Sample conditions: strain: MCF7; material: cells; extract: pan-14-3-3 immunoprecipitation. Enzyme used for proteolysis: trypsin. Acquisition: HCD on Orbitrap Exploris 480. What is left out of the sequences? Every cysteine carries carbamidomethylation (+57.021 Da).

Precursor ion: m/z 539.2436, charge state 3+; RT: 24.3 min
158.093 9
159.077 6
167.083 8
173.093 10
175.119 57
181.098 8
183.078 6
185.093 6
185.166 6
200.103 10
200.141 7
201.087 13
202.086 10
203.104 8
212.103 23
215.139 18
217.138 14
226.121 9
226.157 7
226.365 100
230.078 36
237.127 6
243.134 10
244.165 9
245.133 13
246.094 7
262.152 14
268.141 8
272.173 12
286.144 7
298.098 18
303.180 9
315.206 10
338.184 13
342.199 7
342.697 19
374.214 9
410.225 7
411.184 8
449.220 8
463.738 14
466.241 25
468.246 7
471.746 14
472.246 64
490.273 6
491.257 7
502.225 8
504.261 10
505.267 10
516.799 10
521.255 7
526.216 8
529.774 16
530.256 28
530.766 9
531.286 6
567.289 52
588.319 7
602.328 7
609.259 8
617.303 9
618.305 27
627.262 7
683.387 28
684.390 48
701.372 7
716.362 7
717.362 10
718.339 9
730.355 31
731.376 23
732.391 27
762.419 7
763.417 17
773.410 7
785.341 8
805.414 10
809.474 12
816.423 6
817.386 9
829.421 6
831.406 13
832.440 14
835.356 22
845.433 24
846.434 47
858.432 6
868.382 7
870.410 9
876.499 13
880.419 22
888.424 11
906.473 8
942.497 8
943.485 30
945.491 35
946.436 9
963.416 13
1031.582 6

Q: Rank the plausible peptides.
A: CHLDTTGTYTQYR
Confidence: very high, 99%

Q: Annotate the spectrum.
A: y1 = 175.119 | y4 = 567.289 | y5 = 730.355 | y3 = 466.241 | b2 = 298.098 | y6 = 831.406 | y2 = 338.184 | y7 = 888.424 | y1-NH3 = 158.093 | y7-H2O = 870.410 | y3-NH3 = 449.220 | b4 = 526.216 | b3 = 411.184 | b5 = 627.262

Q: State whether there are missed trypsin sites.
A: Zero missed sites.

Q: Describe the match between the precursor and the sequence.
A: Calculation gives m/z 539.2438, hence an error of -0.4 ppm.

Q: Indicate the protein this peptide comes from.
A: Integrin beta-4 (ITGB4, P16144), residues 288 to 300.